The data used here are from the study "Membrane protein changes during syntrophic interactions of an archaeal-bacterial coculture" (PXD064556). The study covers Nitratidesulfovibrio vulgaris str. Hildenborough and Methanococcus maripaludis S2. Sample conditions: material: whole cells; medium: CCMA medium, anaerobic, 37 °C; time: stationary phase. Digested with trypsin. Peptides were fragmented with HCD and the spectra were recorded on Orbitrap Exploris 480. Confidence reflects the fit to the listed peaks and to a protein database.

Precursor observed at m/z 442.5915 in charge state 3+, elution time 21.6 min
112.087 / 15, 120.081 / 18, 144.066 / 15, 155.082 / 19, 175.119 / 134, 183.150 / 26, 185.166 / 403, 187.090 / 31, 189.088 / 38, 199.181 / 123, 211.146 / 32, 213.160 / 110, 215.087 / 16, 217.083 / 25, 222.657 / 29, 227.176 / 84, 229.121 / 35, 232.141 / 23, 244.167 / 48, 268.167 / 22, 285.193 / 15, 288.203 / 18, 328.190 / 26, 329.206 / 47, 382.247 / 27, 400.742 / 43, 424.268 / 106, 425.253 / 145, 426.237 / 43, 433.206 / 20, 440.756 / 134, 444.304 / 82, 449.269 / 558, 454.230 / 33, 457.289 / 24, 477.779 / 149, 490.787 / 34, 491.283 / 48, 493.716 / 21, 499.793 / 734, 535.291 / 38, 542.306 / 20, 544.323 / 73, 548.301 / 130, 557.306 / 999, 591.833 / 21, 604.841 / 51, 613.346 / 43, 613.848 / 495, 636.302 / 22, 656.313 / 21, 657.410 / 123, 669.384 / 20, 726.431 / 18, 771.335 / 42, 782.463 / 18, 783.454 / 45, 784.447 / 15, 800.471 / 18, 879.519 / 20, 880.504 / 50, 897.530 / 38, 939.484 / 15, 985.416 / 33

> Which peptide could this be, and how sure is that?
VLDTPGLADRIR
Probability: 0.99

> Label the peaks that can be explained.
175.119  y1
288.203  y2
444.304  y3
222.657  y3++
800.471  y7
400.742  y7++
897.530  y8
449.269  y8++
499.793  y9++
557.306  y10++
613.848  y11++
213.160  b2
328.190  b3
542.306  y4-NH3
613.346  y5-NH3
726.431  y6-NH3
782.463  y7-H2O
783.454  y7-NH3
879.519  y8-H2O
880.504  y8-NH3
440.756  y8-NH3++
490.787  y9-H2O++
491.283  y9-NH3++
548.301  y10-H2O++
604.841  y11-H2O++
185.166  a2
155.082  int(PG)
189.088  int(DT-CO)
217.083  int(DT)
229.121  int(LD)
268.167  int(PGL)
454.230  int(PGLAD)
112.087  immonium R-NH3

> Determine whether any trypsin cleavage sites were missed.
1 missed: after R10.

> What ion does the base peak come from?
The peak at m/z 557.306 is y10++: the last 10 residues (DTPGLADRIR), charge 2+.

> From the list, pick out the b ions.
b2 and b3.

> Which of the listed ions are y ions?
y1, y2, y3, y7, y8, y9, y10 and y11.